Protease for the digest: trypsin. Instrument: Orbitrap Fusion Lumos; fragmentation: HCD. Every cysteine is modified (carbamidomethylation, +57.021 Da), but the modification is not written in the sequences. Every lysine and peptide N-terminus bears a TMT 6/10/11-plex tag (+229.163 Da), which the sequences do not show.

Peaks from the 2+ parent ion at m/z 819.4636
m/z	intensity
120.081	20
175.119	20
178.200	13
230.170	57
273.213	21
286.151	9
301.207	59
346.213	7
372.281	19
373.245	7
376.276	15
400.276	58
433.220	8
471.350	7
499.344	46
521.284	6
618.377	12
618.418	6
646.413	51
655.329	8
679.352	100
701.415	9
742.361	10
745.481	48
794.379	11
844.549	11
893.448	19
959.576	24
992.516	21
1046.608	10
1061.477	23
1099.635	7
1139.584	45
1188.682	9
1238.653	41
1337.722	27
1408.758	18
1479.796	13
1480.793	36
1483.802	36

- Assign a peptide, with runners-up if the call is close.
  AVVFVVDSAAFQR
Estimated probability: 99%

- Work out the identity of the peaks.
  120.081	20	Imm-F
175.119	20	y1
178.200	13	none
230.170	57	cleaved tag
273.213	21	a1
286.151	9	y2-17
301.207	59	b1
346.213	7	internal VVF
372.281	19	a2
373.245	7	none
376.276	15	none
400.276	58	b2
433.220	8	y3-17
471.350	7	a3
499.344	46	b3
521.284	6	y4
618.377	12	none
618.418	6	a4
646.413	51	b4
655.329	8	none
679.352	100	y6
701.415	9	none
742.361	10	none
745.481	48	b5
794.379	11	y7
844.549	11	b6
893.448	19	y8
959.576	24	b7
992.516	21	y9
1046.608	10	b8
1061.477	23	none
1099.635	7	b9-18
1139.584	45	y10
1188.682	9	b10
1238.653	41	y11
1337.722	27	y12
1408.758	18	none
1479.796	13	none
1480.793	36	none
1483.802	36	none
Another precursor seems to contribute: YFDSFGDLSSASAIM(+15.99)GNAK [z=3] - y1 376.28, y4 618.38, b3 655.33, b4 742.36, b7 1061.48